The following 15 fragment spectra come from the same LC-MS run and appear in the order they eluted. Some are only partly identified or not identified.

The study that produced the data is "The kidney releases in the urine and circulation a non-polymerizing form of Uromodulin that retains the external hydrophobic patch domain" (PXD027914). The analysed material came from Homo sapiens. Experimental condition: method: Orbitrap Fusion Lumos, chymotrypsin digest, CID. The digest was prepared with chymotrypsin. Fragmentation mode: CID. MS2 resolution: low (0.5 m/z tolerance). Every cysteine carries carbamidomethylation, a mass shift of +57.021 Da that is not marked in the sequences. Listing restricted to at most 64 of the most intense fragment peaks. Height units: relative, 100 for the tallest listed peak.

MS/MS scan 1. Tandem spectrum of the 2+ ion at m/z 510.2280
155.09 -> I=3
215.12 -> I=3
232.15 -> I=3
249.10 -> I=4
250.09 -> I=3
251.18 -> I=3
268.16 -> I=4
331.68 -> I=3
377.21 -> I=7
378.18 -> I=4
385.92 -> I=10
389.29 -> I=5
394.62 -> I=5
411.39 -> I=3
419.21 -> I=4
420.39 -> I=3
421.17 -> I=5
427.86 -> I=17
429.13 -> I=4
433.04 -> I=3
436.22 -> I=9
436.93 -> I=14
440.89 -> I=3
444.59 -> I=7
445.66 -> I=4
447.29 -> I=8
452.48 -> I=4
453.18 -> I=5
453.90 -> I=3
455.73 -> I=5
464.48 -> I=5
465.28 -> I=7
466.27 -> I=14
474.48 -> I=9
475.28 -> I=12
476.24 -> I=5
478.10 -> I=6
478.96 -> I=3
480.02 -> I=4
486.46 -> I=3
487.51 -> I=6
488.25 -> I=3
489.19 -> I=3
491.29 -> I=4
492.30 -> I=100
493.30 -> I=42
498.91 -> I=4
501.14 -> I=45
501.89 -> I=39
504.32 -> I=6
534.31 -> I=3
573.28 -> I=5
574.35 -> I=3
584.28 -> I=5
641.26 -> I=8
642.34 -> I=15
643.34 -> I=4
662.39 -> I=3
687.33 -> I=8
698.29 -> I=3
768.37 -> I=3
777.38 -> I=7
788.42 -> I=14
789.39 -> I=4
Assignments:
m/z 232.15: b2
m/z 385.92: y6-H2O++
m/z 427.86: b7++
m/z 429.13: b4-H2O
m/z 436.22: y3
m/z 447.29: b4
m/z 501.14: precursor-H2O++
m/z 573.28: y4
m/z 584.28: b5
m/z 687.33: y5
m/z 698.29: b6
m/z 788.42: y6
m/z 789.39: y6 13C
Peptide candidates:
  ACTNHNRF (very strong, 99%)

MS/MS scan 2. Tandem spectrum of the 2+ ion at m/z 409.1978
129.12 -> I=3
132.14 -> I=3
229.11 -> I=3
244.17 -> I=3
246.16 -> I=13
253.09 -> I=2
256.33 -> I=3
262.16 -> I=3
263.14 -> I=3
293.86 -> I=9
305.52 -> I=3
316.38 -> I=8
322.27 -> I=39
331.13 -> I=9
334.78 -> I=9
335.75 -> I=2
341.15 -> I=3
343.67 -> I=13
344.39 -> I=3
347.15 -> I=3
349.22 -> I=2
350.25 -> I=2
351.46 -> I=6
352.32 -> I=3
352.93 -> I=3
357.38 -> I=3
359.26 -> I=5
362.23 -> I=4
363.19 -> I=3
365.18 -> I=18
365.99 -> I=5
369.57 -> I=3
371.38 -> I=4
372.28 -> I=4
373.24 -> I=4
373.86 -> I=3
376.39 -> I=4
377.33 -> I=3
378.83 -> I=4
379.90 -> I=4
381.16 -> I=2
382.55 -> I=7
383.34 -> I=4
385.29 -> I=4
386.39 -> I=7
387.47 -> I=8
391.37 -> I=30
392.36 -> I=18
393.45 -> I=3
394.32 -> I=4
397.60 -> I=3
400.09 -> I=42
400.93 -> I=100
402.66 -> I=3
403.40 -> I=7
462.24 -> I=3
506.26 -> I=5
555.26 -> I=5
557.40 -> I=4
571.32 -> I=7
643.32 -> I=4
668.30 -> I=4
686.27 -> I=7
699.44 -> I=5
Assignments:
m/z 132.14: y1
m/z 246.16: y2-NH3
m/z 263.14: y2
m/z 322.27: y5++
m/z 334.78: b6-H2O++
m/z 343.67: b6++
m/z 373.24: y3-H2O
m/z 391.37: y3
m/z 400.09: precursor-H2O++
m/z 506.26: y4
m/z 555.26: b5
m/z 643.32: y5
m/z 668.30: b6-H2O
m/z 686.27: b6
Peptide candidates:
  SSHDKML (very strong, 98%)

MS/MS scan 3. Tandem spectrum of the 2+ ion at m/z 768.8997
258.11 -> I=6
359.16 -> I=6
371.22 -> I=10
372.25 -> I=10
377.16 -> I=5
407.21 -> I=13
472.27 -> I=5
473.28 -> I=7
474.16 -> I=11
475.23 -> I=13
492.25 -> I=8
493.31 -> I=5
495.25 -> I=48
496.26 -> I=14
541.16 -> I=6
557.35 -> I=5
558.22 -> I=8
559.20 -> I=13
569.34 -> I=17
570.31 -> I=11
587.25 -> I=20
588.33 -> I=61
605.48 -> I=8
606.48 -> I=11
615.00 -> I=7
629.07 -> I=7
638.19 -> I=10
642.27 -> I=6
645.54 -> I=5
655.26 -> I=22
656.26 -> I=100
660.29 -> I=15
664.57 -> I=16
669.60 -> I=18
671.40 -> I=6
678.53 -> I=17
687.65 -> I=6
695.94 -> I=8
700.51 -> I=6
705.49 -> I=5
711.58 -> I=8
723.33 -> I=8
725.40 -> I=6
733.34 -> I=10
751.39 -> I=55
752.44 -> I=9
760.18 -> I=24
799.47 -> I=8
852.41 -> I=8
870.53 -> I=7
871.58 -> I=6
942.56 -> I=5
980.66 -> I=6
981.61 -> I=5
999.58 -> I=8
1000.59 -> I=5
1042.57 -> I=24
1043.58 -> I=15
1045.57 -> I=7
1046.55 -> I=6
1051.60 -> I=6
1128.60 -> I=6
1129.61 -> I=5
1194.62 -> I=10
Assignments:
m/z 407.21: b8++
m/z 557.35: b6
m/z 655.26: y12++
m/z 678.53: b14++
m/z 760.18: precursor-H2O++
m/z 852.41: y8
m/z 942.56: b9
m/z 980.66: y9
m/z 999.58: b10
m/z 1000.59: b10 13C
m/z 1051.60: y10
Peptide candidates:
  GAVEEAKKEGGTVVY (strong, 90%)

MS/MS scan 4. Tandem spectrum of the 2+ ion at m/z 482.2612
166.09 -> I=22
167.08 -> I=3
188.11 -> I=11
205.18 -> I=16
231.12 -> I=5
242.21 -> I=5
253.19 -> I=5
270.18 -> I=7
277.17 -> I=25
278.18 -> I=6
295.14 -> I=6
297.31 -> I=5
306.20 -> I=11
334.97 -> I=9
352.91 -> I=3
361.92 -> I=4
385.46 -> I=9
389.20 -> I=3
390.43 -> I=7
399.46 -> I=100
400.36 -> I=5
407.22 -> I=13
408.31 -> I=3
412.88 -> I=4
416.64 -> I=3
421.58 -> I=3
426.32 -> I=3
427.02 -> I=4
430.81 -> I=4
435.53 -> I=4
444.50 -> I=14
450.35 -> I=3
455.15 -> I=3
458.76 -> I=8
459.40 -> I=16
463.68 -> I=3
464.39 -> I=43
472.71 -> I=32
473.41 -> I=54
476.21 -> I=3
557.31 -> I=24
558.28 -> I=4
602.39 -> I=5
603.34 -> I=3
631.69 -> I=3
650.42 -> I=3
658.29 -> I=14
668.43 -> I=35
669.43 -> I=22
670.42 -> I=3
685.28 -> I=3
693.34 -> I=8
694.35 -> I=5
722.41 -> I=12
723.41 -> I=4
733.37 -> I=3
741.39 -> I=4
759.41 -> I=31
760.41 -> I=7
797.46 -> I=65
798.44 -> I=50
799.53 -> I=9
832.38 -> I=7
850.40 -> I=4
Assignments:
m/z 188.11: y1-NH3
m/z 205.18: y1
m/z 242.21: b2
m/z 306.20: y2
m/z 389.20: y3-H2O
m/z 407.22: y3
m/z 408.31: y3 13C
m/z 426.32: b4-H2O
m/z 473.41: precursor-H2O++
m/z 557.31: b5
m/z 558.28: b5 13C
m/z 658.29: b6
m/z 722.41: y6
m/z 723.41: y6 13C
m/z 741.39: b7-H2O
m/z 759.41: b7
m/z 760.41: b7 13C
m/z 832.38: y7-H2O
m/z 850.40: y7
Peptide candidates:
  LKDSITTW (strong, 95%)

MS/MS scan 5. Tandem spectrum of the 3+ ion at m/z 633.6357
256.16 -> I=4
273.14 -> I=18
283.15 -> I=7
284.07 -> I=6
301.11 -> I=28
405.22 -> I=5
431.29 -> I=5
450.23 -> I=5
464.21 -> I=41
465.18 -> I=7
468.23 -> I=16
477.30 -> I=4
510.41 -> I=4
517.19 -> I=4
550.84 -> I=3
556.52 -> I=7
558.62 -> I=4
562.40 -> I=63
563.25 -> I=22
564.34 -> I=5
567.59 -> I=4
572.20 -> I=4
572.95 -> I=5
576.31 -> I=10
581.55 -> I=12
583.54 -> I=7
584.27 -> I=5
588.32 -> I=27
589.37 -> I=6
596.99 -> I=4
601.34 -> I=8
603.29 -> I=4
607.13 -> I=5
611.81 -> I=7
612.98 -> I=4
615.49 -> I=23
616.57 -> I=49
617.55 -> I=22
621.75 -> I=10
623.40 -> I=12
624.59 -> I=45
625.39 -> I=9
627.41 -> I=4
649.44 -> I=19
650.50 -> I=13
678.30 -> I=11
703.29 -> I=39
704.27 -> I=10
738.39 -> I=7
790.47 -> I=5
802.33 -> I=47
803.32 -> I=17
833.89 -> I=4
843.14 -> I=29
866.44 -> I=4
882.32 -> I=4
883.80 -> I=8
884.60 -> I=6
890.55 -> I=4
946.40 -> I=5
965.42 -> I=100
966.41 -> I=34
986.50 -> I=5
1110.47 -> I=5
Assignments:
m/z 468.23: y9-H2O++
m/z 477.30: y9++
m/z 517.19: b10++
m/z 581.55: b11++
m/z 603.29: b6
m/z 623.40: y6
m/z 678.30: b13-H2O++
m/z 738.39: y7
m/z 866.44: y8
m/z 946.40: b9
Peptide candidates:
  GGKLCSEDVSQDPGLSHL (strong, 90%)

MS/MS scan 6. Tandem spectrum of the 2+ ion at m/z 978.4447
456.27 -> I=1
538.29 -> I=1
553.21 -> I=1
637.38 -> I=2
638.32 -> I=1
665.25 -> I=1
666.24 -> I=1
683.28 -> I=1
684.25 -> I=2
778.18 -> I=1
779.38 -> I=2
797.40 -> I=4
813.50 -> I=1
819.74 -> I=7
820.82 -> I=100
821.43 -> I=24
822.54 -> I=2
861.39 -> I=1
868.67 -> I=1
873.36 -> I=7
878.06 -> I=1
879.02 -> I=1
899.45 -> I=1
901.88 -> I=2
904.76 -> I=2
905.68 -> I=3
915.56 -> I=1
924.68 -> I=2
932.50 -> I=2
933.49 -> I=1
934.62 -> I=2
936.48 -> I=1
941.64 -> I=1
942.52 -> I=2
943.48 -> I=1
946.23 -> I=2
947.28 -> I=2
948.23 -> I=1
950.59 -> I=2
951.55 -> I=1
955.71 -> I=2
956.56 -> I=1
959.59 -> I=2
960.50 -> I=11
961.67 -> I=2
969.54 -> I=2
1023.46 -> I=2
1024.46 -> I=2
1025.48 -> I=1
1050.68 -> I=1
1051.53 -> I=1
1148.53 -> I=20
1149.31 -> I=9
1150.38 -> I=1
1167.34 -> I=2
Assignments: none made
Peptide candidates: none found

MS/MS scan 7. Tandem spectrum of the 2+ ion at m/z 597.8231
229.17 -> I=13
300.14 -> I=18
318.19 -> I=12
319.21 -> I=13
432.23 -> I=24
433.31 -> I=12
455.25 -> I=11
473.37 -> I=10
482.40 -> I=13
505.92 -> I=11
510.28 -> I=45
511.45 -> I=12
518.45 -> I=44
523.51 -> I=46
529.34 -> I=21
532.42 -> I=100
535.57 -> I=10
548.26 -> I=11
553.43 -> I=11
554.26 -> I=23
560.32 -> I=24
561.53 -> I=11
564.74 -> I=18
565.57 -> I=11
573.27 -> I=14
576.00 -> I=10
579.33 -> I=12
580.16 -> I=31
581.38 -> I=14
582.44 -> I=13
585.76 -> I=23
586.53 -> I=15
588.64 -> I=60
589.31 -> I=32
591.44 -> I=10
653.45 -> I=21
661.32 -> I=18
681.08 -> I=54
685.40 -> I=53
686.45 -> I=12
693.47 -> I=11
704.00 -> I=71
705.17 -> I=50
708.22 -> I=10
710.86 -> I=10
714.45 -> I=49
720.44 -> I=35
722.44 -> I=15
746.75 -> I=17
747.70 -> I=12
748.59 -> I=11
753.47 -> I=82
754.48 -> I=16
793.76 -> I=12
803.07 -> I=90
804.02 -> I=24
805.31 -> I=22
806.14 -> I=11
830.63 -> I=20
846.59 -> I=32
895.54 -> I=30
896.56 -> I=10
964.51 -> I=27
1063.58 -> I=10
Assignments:
m/z 300.14: b3
m/z 455.25: y4-H2O
m/z 473.37: y4
m/z 505.92: y9++
m/z 510.28: b5
m/z 511.45: b5 13C
m/z 532.42: b10++
m/z 579.33: a6
m/z 588.64: precursor-H2O++
m/z 685.40: y6
m/z 686.45: y6 13C
m/z 722.44: b7
m/z 895.54: y8
m/z 896.56: y8 13C
m/z 964.51: b9
m/z 1063.58: b10
Peptide candidates:
  SPDPLPDNKVL (very strong, 98%)

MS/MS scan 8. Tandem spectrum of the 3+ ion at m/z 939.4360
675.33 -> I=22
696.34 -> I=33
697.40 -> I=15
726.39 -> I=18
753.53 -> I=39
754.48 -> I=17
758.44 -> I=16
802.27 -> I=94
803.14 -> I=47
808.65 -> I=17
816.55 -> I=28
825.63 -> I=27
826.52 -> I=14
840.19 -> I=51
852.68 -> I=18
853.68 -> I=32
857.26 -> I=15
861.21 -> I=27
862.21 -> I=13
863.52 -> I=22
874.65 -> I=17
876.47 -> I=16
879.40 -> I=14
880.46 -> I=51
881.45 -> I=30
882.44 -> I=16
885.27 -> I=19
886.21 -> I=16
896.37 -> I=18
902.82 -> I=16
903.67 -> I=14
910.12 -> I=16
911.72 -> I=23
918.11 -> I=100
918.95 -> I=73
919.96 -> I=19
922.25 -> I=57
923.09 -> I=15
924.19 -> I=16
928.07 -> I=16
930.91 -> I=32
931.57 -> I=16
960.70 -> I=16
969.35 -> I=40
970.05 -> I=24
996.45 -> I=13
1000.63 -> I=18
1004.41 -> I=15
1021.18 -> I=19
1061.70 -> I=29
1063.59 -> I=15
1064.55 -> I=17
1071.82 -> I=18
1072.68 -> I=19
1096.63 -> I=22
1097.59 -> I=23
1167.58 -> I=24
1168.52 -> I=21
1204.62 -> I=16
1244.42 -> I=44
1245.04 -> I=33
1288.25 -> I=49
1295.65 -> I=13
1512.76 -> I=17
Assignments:
m/z 726.39: b7
m/z 816.55: b15-H2O++
m/z 825.63: b15++
m/z 861.21: b16++
m/z 880.46: y9
m/z 881.45: y9 13C
m/z 911.72: b17++
m/z 969.35: b18++ or b9
m/z 1096.63: y11 or y21++
m/z 1167.58: y12
m/z 1168.52: y12 13C
m/z 1244.42: y24++
Peptide candidates:
  NQSPVVTRSCSSSCVATDPDSIGAAHL (strong, 90%)

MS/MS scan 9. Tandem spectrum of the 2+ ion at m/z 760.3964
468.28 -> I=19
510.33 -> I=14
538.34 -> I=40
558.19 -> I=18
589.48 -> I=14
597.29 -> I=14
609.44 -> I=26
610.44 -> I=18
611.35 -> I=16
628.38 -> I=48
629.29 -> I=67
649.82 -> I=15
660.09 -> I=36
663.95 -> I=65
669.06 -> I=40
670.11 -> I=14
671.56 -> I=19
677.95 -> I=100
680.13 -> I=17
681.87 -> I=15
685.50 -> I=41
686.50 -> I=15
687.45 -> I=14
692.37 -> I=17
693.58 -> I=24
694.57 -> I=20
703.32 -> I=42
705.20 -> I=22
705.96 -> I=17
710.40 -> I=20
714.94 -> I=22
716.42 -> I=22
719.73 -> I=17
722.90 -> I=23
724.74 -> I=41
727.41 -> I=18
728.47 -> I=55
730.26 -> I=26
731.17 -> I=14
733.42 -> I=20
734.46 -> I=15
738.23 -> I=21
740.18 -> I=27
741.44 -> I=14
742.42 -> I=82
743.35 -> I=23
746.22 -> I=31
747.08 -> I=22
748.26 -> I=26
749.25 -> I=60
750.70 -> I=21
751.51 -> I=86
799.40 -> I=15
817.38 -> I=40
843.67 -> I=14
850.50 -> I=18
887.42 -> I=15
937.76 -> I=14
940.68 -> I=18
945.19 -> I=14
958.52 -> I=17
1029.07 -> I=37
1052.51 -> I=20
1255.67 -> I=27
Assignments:
m/z 468.28: b5
m/z 628.38: b12++
m/z 677.95: b13++
m/z 685.50: y6-H2O
m/z 686.50: y6-H2O 13C
m/z 703.32: y6
m/z 724.74: y13++
m/z 751.51: precursor-H2O++
m/z 799.40: b8-H2O
m/z 817.38: b8
m/z 850.50: y7
m/z 1052.51: y9
m/z 1255.67: b12
Peptide candidates:
  APEGLTTM[+15.9949]PKNVVF (strong, 95%)

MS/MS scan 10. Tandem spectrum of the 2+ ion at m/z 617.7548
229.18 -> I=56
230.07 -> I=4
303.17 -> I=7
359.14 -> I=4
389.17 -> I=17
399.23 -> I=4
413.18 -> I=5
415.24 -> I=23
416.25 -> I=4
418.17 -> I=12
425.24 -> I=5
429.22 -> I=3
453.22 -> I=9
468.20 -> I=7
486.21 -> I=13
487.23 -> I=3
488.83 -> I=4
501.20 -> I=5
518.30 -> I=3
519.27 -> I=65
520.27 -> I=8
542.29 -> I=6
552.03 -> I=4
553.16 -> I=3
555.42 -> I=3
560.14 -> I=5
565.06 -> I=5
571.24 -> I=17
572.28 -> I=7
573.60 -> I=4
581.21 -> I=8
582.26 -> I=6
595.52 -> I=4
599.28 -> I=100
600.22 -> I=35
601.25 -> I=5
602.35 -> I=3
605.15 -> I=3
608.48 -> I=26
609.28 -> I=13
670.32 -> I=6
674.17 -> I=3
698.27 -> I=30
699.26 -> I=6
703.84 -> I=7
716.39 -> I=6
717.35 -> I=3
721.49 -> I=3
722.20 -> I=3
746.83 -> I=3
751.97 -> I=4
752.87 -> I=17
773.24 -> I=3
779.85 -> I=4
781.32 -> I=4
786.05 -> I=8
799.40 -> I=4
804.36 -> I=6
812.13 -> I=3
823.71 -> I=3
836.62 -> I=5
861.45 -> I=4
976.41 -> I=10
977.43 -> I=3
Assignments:
m/z 303.17: y2
m/z 413.18: b4-H2O
m/z 418.17: y3
m/z 501.20: y4-H2O
m/z 519.27: y4
m/z 520.27: y4 13C
m/z 599.28: b5-H2O
m/z 600.22: b5-H2O 13C
m/z 698.27: b6-H2O
m/z 699.26: b6-H2O 13C
m/z 716.39: b6
m/z 717.35: b6 13C
m/z 799.40: b7-H2O
m/z 804.36: y6
m/z 861.45: y7
m/z 976.41: y8
m/z 977.43: y8 13C
Peptide candidates:
  EEDGWVTDHF (very strong, 99%)

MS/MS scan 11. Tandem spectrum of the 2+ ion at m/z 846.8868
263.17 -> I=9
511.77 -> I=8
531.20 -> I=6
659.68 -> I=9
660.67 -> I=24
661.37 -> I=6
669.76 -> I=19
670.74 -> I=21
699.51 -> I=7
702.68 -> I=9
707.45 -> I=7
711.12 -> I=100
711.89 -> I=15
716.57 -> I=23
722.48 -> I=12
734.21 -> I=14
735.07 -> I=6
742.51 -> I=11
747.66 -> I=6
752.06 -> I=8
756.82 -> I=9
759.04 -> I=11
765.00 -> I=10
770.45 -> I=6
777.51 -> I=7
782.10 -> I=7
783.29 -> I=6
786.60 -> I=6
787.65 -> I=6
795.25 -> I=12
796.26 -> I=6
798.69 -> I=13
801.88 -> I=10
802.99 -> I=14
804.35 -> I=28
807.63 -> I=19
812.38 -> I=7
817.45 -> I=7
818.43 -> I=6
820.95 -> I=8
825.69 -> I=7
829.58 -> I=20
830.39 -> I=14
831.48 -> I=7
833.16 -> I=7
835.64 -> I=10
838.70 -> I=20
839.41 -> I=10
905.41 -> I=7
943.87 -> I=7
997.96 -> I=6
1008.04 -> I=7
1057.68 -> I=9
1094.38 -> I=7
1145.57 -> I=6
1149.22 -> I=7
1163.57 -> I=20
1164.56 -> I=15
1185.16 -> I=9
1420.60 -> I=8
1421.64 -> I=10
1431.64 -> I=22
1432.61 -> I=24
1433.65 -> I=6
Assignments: none made
Peptide candidates: no peptide assigned

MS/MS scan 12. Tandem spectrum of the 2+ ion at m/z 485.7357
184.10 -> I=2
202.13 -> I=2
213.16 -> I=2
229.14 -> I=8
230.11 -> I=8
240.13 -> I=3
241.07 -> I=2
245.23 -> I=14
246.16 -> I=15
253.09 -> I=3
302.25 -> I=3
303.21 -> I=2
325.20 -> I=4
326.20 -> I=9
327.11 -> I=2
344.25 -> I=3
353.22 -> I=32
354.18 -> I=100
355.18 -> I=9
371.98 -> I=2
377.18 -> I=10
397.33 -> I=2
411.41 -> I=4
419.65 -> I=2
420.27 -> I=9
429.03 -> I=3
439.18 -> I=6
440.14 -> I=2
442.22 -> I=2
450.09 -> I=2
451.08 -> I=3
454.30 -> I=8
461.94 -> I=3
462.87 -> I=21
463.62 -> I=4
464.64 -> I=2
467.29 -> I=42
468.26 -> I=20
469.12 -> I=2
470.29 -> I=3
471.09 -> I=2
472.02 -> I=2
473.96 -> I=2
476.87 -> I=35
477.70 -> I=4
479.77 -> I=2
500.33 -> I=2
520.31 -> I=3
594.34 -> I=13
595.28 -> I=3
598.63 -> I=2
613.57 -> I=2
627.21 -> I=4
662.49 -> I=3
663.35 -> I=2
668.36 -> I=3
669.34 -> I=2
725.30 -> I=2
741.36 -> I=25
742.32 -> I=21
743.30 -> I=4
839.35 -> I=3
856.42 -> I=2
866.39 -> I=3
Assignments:
m/z 202.13: a2
m/z 229.14: y2
m/z 230.11: b2
m/z 326.20: y3-H2O
m/z 344.25: y3
m/z 377.18: b3
m/z 476.87: precursor-H2O++
m/z 594.34: y5
m/z 595.28: y5 13C
m/z 627.21: b5
m/z 741.36: y6
m/z 742.32: b6
m/z 743.30: b6 13C
m/z 839.35: b7
m/z 856.42: y7
Peptide candidates:
  NDFLHDPL (very strong, 98%)

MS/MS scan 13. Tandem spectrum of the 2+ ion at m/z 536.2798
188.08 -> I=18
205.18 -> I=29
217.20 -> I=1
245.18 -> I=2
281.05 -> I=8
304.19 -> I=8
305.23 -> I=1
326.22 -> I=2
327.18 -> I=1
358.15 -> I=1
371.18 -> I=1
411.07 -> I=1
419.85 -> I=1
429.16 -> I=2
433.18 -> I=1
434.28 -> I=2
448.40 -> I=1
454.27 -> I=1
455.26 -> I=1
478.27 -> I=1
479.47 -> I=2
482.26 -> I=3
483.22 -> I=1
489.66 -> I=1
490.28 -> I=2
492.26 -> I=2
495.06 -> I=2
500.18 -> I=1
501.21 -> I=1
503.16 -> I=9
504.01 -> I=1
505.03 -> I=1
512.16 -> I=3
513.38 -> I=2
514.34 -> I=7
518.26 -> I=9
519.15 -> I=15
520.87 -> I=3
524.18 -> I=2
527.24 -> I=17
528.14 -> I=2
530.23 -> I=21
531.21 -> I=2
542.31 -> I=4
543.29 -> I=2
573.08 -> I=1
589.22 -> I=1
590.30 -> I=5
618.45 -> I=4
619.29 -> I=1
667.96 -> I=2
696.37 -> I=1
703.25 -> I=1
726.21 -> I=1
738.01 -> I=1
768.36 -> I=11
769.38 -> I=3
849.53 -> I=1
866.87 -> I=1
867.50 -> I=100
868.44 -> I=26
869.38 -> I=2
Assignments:
m/z 188.08: y1-NH3
m/z 205.18: y1
m/z 304.19: y2
m/z 514.34: a5
m/z 527.24: precursor-H2O++
m/z 530.23: y4
m/z 531.21: y4 13C
m/z 542.31: b5
m/z 543.29: b5 13C
m/z 768.36: b7
m/z 769.38: b7 13C
m/z 867.50: b8
m/z 868.44: b8 13C
Peptide candidates:
  IPSPFPEVW (strong, 95%)

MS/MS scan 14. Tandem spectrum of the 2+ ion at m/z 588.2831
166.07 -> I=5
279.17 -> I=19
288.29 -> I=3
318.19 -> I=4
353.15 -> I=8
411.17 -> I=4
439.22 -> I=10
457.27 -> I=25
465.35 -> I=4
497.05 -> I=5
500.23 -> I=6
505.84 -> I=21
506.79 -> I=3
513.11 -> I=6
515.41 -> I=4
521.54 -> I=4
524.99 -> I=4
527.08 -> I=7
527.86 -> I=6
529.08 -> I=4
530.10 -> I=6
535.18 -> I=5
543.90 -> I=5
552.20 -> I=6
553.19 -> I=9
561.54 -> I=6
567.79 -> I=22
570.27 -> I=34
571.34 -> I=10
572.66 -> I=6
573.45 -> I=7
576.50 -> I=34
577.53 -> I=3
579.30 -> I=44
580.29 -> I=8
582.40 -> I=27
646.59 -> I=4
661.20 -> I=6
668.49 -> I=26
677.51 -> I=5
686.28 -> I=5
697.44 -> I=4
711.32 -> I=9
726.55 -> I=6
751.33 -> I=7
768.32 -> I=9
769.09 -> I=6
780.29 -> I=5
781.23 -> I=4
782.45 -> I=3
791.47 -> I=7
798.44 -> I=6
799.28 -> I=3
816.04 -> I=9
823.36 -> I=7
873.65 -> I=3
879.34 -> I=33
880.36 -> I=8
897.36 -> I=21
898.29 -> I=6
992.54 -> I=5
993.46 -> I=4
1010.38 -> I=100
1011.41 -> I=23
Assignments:
m/z 166.07: y1
m/z 279.17: y2
m/z 353.15: b3
m/z 465.35: y4
m/z 579.30: precursor-H2O++
m/z 711.32: b6
m/z 780.29: b7-H2O
m/z 798.44: b7
m/z 799.28: b7 13C
m/z 823.36: y7
m/z 879.34: b8-H2O
m/z 897.36: b8
m/z 898.29: b8 13C
m/z 992.54: b9-H2O
m/z 1010.38: b9
m/z 1011.41: b9 13C
Peptide candidates:
  [-17.0265]-QLQDQDSVLF (very strong, 99%)

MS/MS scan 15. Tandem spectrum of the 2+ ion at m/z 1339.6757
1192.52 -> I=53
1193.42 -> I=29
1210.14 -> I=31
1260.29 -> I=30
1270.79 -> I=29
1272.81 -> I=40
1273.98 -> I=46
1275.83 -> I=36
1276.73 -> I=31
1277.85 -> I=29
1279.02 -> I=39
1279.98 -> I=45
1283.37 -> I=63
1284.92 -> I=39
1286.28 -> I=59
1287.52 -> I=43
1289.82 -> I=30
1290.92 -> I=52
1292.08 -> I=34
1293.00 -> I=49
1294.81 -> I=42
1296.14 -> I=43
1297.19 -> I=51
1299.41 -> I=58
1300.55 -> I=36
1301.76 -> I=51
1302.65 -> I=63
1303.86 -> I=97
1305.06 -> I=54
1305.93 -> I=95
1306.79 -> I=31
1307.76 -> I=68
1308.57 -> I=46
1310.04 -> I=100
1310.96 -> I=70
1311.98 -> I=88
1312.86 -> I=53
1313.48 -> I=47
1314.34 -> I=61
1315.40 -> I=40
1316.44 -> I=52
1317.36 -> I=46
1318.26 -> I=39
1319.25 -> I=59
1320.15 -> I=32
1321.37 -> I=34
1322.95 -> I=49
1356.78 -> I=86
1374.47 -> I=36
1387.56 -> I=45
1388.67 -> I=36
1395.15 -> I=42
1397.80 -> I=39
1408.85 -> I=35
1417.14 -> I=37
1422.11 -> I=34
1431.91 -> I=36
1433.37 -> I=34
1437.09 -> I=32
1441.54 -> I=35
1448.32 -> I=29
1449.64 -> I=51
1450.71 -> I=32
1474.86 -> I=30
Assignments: none made
Peptide candidates: not identified